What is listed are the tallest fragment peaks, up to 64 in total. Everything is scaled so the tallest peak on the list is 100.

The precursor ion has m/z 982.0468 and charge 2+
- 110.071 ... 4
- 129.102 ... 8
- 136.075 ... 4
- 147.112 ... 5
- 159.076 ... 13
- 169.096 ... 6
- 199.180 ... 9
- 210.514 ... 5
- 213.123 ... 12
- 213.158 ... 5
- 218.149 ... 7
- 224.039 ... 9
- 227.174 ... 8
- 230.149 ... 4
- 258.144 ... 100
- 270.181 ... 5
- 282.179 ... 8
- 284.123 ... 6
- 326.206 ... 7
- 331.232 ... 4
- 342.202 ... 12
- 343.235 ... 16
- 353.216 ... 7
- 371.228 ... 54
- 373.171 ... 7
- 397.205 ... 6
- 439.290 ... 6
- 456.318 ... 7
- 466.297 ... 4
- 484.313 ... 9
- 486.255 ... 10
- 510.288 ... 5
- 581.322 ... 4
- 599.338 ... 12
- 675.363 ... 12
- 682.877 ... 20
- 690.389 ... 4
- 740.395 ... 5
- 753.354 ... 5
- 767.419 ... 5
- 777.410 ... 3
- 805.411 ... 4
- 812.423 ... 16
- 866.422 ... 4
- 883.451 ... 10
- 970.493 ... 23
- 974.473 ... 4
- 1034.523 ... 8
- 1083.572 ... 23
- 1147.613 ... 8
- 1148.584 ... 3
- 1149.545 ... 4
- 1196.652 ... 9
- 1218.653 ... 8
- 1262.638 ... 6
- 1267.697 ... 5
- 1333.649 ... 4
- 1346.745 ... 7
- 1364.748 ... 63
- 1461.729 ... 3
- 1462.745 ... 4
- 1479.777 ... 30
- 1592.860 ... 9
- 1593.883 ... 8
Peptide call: TGVLIDPAILSAHSQELAK, near certain
Modified residues: none; Theoretical neutral mass: 1962.0786 Da; Precursor mass error: +0.2 ppm; Bonds covered: 15 of 18; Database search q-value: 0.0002
Peak annotations:
110.071,imm(H)
129.102,y1-H2O
147.112,y1
159.076,b2
169.096,internal PA
199.180,internal LI-CO
213.158,internal VL
218.149,y2
227.174,internal LI
230.149,a3
258.144,b3
270.181,internal GVL
282.179,internal PAI
284.123,internal DPA
331.232,y3
342.202,internal LID
343.235,a4
353.216,b4-H2O
371.228,b4
397.205,internal IDPA
456.318,a5
466.297,b5-H2O
484.313,b5
581.322,b6-H2O
599.338,b6
675.363,y6
682.877,y13²⁺
740.395,y14²⁺
767.419,b8
812.423,y7
883.451,y8
970.493,y9
1083.572,y10
1196.652,y11
1267.697,y12
1346.745,y13-H2O
1364.748,y13
1462.745,y14-NH3
1479.777,y14
1592.860,y15

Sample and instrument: The sample was digested using trypsin. Recorded on Q Exactive HF.